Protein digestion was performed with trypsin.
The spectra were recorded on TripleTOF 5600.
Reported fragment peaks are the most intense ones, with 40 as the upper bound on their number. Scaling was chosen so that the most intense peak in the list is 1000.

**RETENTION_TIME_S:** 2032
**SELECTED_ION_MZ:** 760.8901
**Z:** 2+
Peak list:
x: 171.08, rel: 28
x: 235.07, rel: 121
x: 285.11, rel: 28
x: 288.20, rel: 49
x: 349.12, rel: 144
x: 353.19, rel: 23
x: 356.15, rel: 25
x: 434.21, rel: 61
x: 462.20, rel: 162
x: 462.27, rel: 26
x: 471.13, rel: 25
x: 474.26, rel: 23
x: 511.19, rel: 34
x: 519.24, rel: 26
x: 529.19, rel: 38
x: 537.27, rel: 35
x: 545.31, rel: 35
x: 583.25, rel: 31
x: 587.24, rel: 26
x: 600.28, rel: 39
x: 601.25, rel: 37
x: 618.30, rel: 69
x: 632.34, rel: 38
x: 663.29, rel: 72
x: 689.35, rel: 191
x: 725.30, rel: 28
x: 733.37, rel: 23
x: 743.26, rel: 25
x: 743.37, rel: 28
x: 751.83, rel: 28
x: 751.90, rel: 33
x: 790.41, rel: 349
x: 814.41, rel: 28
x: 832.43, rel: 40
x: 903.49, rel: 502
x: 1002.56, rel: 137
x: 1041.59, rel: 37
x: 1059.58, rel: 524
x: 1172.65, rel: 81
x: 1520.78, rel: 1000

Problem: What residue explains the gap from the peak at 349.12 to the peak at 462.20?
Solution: For a gap of 113.08, the match is leucine or isoleucine (L/I), with residue mass 113.08.

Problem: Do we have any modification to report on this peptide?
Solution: Yes. To report: oxidation on M1.

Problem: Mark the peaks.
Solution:
288.20 → y2 +IR
474.26 → y4 +GE
545.31 → y5 +A
632.34 → y6 +S
689.35 → y7 +G
790.41 → y8 +T
903.49 → y9 +L
1002.56 → y10 +V
1059.58 → y11 +G
1172.65 → y12 +I
235.07 → b2 +M[+15.9949]S
349.12 → b3 +N
462.20 → b4 +I
618.30 → b6 +GV
832.43 → b8 +LT
1041.59 → y11-H2O
171.08 → b2-CH4SO
600.28 → b6-H2O
814.41 → b8-H2O
434.21 → a4
751.90 → precursor-H2O++
1520.78 → precursor

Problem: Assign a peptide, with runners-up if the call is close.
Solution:
#1 M[+15.9949]SNIGVLTGSAGEIR (confidence 0.99)

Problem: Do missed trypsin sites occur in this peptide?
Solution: No site was missed.

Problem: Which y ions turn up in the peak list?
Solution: y2, y4, y5, y6, y7, y8, y9, y10, y11 and y12.

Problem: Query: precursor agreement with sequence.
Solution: Calculated m/z: 760.8905; error: -0.5 ppm.

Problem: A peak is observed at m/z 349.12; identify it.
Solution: The peak at m/z 349.12 is b3: the first 3 residues (MSN), charge 1+.